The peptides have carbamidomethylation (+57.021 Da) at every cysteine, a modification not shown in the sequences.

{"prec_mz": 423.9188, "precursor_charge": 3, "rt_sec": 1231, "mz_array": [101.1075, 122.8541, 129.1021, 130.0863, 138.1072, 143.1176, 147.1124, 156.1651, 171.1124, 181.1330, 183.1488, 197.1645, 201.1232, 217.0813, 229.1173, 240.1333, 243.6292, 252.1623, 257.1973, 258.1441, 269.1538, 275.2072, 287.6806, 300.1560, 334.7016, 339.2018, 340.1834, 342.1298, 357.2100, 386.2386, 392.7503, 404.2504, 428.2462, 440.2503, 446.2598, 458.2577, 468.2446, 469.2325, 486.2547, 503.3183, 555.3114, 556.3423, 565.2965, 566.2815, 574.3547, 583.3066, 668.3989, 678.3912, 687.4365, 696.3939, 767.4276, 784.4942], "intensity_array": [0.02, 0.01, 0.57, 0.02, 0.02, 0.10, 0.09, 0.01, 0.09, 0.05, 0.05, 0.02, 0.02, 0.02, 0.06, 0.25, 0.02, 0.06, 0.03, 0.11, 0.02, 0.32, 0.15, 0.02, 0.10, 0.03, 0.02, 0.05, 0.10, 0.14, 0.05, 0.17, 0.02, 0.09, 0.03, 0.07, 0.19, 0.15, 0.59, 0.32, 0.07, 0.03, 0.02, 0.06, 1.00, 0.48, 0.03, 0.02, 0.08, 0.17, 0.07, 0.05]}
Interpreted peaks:
- 147.1124: y1
- 275.2072: y2
- 138.1072: y2 2+
- 404.2504: y3
- 503.3183: y4
- 252.1623: y4 2+
- 574.3547: y5
- 287.6806: y5 2+
- 687.4365: y6
- 784.4942: y7
- 392.7503: y7 2+
- 357.2100: b3
- 486.2547: b4
- 243.6292: b4 2+
- 583.3066: b5
- 696.3939: b6
- 767.4276: b7
- 129.1021: y1-H2O
- 130.0863: y1-NH3
- 257.1973: y2-H2O
- 386.2386: y3-H2O
- 556.3423: y5-H2O
- 339.2018: b3-H2O
- 340.1834: b3-NH3
- 468.2446: b4-H2O
- 469.2325: b4-NH3
- 565.2965: b5-H2O
- 566.2815: b5-NH3
- 101.1075: a1
- 458.2577: a4
- 555.3114: a5
- 668.3989: a6
- 143.1176: int(AV-CO)
- 171.1124: int(AV)
- 201.1232: int(ID-CO)
- 229.1173: int(ID)
- 240.1333: int(EK-H2O)
- 258.1441: int(EK)
- 300.1560: int(AVE)
- 342.1298: int(DEP)
- 428.2462: int(AVEK)
Best hit: KIDEPIAVEKK 0.99
Chemical formula: C57H100N14O18
Theoretical neutral mass: 1268.7340 Da
Precursor error: +0.4 ppm
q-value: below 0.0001
Organism: Nasonia vitripennis
Precursor neutral mass: 1268.735 Da
Order taken from the database: K1-D3

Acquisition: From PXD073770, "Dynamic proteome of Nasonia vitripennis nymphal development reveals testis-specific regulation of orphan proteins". The sample was sourced from Nasonia vitripennis. Enzyme: trypsin. The spectra were recorded on Q Exactive HF.